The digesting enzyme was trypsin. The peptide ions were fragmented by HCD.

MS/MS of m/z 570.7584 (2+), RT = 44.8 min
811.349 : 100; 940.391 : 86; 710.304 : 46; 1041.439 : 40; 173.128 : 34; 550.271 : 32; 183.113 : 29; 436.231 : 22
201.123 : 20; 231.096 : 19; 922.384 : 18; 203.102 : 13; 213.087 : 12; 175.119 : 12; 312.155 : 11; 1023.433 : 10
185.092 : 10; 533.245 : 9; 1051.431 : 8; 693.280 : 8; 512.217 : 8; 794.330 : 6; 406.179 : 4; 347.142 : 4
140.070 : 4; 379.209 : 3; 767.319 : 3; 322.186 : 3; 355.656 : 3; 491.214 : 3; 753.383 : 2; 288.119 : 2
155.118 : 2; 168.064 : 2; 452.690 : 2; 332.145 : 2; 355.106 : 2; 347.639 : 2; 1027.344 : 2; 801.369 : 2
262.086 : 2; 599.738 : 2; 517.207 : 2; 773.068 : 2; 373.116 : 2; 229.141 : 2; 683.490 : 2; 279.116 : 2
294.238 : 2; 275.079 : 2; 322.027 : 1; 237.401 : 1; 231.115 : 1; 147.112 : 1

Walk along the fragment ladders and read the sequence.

Precursor record: m/z 570.7584 | charge 2+ | neutral mass 1139.502 Da.

y series from the C-terminal end, starting value H2O + H+ (19.018):
y1 175.119: +156.101 = R
y2 322.186: +147.067 = F
y3 379.209: +57.023 = G
y4 436.231: +57.022 = G
y5 550.271: +114.040 = N
y6 710.304: +160.033 = C(+57.02)
y7 811.349: +101.045 = T
y8 940.391: +129.042 = E
y9 1041.439: +101.048 = T
Mass difference, last y ion to MH+: 99.07 = V

The matched peptide reads VTETC(+57.02)NGGFR and has a calculated mass of 1139.503 Da.

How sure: 0.99
What each peak is: y(7) 811.35 | y(8) 940.39 | y(6) 710.30 | y(9) 1041.44 | a(2) 173.13 | y(5) 550.27 | b(2)-H2O 183.11 | y(4) 436.23 | b(2) 201.12 | int. TE 231.10 | y(8)-H2O 922.38 | int. TE-CO 203.10 | int. TE-H2O 213.09 | y(1) 175.12 | b(3)-H2O 312.16 | y(9)-H2O 1023.43 | y(5)-NH3 533.25 | y(6)-NH3 693.28 | y(9)-H2O++ 512.22 | y(7)-NH3 794.33 | y(7)++ 406.18 | y(6)-NH3++ 347.14 | y(3) 379.21 | y(2) 322.19 | y(6)++ 355.66 | int. TET 332.15 | int. TC(+57.02) 262.09 | int. C(+57.02)N 275.08